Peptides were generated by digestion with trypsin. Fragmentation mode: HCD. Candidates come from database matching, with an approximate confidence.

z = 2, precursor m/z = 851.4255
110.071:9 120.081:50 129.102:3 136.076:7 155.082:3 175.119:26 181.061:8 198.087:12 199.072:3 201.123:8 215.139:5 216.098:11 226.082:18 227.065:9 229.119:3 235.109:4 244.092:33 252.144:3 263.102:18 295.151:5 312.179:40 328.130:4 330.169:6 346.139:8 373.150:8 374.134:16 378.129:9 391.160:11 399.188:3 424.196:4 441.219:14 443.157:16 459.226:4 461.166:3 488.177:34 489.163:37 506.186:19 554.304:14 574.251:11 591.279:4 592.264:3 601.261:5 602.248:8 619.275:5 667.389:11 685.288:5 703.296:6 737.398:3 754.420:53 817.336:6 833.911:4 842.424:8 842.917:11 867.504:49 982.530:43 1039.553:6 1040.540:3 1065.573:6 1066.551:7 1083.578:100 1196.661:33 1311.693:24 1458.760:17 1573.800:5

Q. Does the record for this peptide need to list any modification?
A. Yes, it carries deamidation on N4.

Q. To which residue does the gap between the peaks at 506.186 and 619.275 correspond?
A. Delta = 113.089; match: leucine or isoleucine (L/I) (residue mass 113.084).

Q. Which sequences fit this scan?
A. QDFN(deam)ITDISLLEHR (0.99)

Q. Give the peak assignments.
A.
ion	m/z
y1	175.12
y2	312.18
y3	441.22
y4	554.30
y5	667.39
y6	754.42
y7	867.50
y8	982.53
y9	1083.58
y10	1196.66
y11	1311.69
y12	1458.76
b2	244.09
b3	391.16
b4	506.19
b5	619.28
y2-NH3	295.15
y3-NH3	424.20
y6-NH3	737.40
y9-H2O	1065.57
y9-NH3	1066.55
b2-H2O	226.08
b2-NH3	227.07
b3-H2O	373.15
b3-NH3	374.13
b4-H2O	488.18
b4-NH3	489.16
b5-H2O	601.26
b5-NH3	602.25
b6-NH3	703.30
b7-H2O	817.34
a2	216.10
a5	591.28
precursor-H2O(2+)	842.42
precursor-NH3(2+)	842.92
IS internal	201.12
IT internal	215.14
N(deam)I internal	229.12
DF-CO internal	235.11
DF internal	263.10
DFN(deam) internal	378.13
imm(H)	110.07
imm(F)	120.08